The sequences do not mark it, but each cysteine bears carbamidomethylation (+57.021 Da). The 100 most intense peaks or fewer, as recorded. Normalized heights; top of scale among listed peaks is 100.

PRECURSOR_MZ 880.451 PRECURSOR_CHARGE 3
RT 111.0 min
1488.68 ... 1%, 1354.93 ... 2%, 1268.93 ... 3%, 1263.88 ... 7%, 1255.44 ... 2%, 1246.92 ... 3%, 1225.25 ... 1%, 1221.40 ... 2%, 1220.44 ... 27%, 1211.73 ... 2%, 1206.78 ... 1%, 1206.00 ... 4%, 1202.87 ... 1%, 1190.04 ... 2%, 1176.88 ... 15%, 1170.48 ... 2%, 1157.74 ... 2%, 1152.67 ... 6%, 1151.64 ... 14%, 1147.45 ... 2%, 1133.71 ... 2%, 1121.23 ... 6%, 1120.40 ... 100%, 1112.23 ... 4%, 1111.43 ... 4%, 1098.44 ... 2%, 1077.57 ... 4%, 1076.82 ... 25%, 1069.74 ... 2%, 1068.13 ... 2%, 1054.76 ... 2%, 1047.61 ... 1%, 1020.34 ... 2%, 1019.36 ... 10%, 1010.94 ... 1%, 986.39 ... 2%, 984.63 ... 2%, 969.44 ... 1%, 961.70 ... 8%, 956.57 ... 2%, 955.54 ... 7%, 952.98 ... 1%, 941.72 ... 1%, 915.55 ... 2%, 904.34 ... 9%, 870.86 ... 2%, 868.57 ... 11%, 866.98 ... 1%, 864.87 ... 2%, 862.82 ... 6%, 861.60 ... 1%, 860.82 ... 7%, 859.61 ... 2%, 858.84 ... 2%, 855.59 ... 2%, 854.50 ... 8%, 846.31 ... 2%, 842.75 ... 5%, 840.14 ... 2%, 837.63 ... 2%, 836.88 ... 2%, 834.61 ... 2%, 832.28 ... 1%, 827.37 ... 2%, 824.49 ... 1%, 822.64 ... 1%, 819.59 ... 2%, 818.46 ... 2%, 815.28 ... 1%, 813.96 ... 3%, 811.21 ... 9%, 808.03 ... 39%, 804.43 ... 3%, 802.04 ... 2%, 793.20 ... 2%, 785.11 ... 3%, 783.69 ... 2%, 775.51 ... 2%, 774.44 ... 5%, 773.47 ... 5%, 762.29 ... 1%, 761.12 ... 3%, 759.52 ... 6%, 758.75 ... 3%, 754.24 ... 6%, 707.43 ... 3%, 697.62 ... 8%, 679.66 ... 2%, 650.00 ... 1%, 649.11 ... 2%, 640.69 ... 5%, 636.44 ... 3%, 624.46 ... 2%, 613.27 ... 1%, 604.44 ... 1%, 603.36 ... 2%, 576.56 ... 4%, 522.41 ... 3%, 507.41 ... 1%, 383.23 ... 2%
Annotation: 522.41 y4, 603.36 b6, 636.44 y5, 697.62 y12^2, 707.43 y6, 754.24 y13^2, 808.03 y22-18^3, 811.21 y14^2, 854.50 y7, 855.59 y7+i, 904.34 y16^2, 955.54 y8, 956.57 y8+i, 961.70 y17^2, 1019.36 b10 or y18^2, 1076.82 y19^2, 1120.40 y20^2, 1151.64 y10, 1152.67 y10+i, 1176.88 y21^2 or b22^2, 1220.44 y22^2, 1263.88 y23^2
Best hit: LSSISDDDSVNLNKPVTFANAYLR
Confidence: 0.99
Formula: C115H183N31O40
Matched intensity: 62%
Cleavages seen: 16 of 23
From protein: Uncharacterized protein (NWMN_1670, A0A0H3K933)
Protein positions: 29-52
Species: Staphylococcus aureus
Observed mass: 2638.331 Da
Order not fixed by the main ion series: S3-I4, S9-V10, N13-K14, P15-V16, A21-R24

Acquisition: Origin (species): Staphylococcus aureus subsp. aureus str. Newman. Protease: trypsin. The experiment used CID for fragmentation. Low-resolution MS/MS; allow 0.5 m/z on fragment masses.